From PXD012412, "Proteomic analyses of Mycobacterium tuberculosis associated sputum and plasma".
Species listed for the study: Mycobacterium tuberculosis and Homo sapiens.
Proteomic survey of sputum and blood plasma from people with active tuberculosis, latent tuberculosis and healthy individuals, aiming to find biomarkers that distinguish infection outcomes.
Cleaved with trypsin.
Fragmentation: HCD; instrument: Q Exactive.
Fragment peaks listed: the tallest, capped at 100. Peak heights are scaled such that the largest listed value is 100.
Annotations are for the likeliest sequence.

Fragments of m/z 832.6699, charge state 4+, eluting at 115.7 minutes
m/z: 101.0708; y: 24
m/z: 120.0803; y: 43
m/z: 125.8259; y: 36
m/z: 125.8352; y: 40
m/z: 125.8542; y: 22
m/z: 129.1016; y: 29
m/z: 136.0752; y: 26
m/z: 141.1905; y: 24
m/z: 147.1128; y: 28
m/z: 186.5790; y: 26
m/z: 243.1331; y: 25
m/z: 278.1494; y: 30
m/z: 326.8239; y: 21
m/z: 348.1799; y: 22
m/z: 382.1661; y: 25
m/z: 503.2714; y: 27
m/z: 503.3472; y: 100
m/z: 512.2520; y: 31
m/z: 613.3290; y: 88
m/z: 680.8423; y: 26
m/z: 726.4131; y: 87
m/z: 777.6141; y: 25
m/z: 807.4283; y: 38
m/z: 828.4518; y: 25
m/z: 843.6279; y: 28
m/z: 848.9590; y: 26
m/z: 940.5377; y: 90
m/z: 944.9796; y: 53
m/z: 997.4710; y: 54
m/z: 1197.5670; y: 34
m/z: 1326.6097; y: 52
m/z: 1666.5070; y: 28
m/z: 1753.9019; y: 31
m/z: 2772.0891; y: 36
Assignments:
147.1128 → y1 +K
278.1494 → y2 +M
512.2520 → y4 +AY
997.4710 → y8
1197.5670 → y10 +SL
1326.6097 → y11 +E
613.3290 → b5
726.4131 → b6 +L
940.5377 → b8 +TL
807.4283 → b14(2+)
944.9796 → b16(2+) +M(ox)Q
129.1016 → y1-H2O
120.0803 → b2-NH3(2+)
243.1331 → int EL
101.0708 → imm Q
136.0752 → imm Y
Suggested sequence: RVLDELTLSKTDLEM(ox)QIESLNEELAYMK (prob. 90%)
Modified residues: oxidation on M15
Elemental formula: C143H239N35O51S2
Precursor mass error: -3.6 ppm
Share of listed intensity explained: 56%
Bonds covered: 11 of 27
Species: Homo sapiens
Precursor neutral mass: 3326.650 Da